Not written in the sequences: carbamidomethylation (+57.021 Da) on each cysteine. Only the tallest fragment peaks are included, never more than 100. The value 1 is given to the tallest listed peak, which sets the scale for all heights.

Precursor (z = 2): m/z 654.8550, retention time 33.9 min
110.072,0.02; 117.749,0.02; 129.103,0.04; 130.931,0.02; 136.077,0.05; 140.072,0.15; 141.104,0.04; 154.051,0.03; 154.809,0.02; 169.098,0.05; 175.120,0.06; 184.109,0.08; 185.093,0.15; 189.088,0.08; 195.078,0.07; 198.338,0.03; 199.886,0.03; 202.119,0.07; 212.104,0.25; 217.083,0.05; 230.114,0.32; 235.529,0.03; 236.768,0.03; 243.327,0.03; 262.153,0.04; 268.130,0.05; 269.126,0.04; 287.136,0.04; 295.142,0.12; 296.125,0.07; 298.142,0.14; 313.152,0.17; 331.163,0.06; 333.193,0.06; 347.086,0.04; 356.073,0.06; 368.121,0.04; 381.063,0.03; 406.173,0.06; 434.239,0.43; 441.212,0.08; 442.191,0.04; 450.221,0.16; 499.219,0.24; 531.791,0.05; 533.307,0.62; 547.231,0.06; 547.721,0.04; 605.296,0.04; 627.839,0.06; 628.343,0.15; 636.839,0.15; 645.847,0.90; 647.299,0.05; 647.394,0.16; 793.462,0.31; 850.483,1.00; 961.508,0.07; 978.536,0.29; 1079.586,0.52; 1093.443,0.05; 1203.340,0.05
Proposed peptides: {"QTTQGFIVTASR": 0.99}
Formula: C56H93N17O19; Monoisotopic mass: 1307.6834 Da; Error: +9.2 ppm; Intensity explained: 69%; Protein match: Phosphoinositide 3-kinase regulatory subunit 4 (PIK3R4, Q99570); Residues: 1339-1350; Organism: Homo sapiens; Observed mass: 1307.695 Da
Assigned peaks: 175.120: y1, 262.153: y2, 333.193: y3, 434.239: y4, 533.307: y5, 793.462: y7, 850.483: y8, 978.536: y9, 1079.586: y10, 230.114: b2, 331.163: b3, 961.508: y9-NH3, 531.791: y10-NH3++, 212.104: b2-H2O, 313.152: b3-H2O, 441.212: b4-H2O, 442.191: b4-NH3, 499.219: b5-NH3, 202.119: a2, 645.847: precursor-H2O++, 269.126: internal-TQG-H2O, 287.136: internal-TQG

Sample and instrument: Material from Homo sapiens was analysed. Fragmented using HCD.